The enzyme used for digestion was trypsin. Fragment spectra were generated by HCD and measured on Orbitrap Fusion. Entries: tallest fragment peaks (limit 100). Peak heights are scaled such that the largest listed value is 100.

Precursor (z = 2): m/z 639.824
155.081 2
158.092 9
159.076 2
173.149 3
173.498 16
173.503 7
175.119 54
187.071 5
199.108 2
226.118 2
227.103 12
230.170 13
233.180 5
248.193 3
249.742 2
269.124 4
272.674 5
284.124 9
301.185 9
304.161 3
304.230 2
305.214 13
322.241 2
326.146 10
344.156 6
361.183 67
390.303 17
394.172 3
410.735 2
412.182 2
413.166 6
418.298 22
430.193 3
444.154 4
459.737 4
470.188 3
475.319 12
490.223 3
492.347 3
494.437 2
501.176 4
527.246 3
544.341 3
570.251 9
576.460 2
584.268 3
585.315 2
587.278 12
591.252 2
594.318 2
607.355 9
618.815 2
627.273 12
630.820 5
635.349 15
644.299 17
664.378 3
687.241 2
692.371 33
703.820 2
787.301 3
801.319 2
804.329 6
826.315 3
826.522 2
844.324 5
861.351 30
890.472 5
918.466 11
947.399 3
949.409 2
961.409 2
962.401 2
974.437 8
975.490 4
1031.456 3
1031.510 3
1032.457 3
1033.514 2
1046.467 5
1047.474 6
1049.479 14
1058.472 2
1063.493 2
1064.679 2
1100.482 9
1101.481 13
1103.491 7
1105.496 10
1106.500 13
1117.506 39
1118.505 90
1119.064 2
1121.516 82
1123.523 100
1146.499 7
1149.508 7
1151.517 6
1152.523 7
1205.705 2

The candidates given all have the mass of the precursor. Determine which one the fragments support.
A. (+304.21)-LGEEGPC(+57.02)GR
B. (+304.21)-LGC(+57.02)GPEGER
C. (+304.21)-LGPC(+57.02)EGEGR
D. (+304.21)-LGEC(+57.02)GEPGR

Candidate B. Counting the matched b and y ions gives 5 for A, 14 for B, 7 for C and 5 for D.

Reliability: firm
Ion assignments:
y(1)+ +R 175.119
y(2)+ +E 304.161
y(3)+ +G 361.183
y(4)+ +E 490.223
y(5)+ +P 587.278
y(6)+ +G 644.299
y(7)+ +C(+57.02) 804.329
y(8)+ +G 861.351
b(1)+ +(+304.21)-L 418.298
b(2)+ +G 475.319
b(3)+ +C(+57.02) 635.349
b(4)+ +G 692.371
b(6)+ +PE 918.466
b(7)+ +G 975.490
y(1)-NH3+ 158.092
y(3)-NH3+ 344.156
y(5)-NH3+ 570.251
y(6)-NH3+ 627.273
y(7)-NH3+ 787.301
y(8)-NH3+ 844.324
a(1)+ 390.303
a(3)+ 607.355
a(4)+ 664.378
a(6)+ 890.472
parent-H2O++ 630.820
internal GPE 284.124
internal PEGE 413.166
internal C(+57.02)GPE 444.154
whole tag 305.214